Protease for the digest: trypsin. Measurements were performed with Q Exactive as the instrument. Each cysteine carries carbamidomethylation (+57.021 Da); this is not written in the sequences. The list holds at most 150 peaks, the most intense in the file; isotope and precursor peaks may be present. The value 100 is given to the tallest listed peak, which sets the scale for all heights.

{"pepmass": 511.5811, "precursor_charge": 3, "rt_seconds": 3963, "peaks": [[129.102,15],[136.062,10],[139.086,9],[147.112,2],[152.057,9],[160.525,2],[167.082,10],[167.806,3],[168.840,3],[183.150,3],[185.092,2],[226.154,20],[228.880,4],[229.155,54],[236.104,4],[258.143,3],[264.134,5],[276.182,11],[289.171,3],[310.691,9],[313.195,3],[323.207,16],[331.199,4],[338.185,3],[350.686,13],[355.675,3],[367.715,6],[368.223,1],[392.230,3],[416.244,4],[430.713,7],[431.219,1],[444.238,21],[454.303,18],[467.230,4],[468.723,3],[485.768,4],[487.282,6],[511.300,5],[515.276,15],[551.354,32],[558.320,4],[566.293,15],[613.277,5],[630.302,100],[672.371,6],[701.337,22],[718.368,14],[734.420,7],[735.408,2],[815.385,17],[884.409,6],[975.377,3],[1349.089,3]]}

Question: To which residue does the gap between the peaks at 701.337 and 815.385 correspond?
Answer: The observed gap, 114.048, agrees with the residue mass of asparagine (N), 114.043.

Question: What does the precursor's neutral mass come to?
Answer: The value is 1531.721 Da, the product of (m/z − 1.00728) and 3.

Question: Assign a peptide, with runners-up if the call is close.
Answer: RVGMADANS[Phospho]PPKPL, very high

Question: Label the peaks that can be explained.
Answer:
- 226.154: int. PK
- 229.155: y_2
- 258.143: b_5++
- 276.182: y_5++
- 310.691: y_6-H3PO4++
- 313.195: b_3
- 323.207: int. PPK
- 367.715: y_7-H3PO4++
- 416.244: a_4
- 444.238: b_4
- 454.303: y_4
- 487.282: a_5
- 515.276: b_5
- 551.354: y_5
- 613.277: b_6-NH3
- 630.302: b_6
- 701.337: b_7
- 734.420: y_7-H3PO4
- 815.385: b_8
- 884.409: b_9-H3PO4

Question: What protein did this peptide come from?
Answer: DNA (cytosine-5)-methyltransferase 1 (DNMT1, P26358), residues 119 to 132.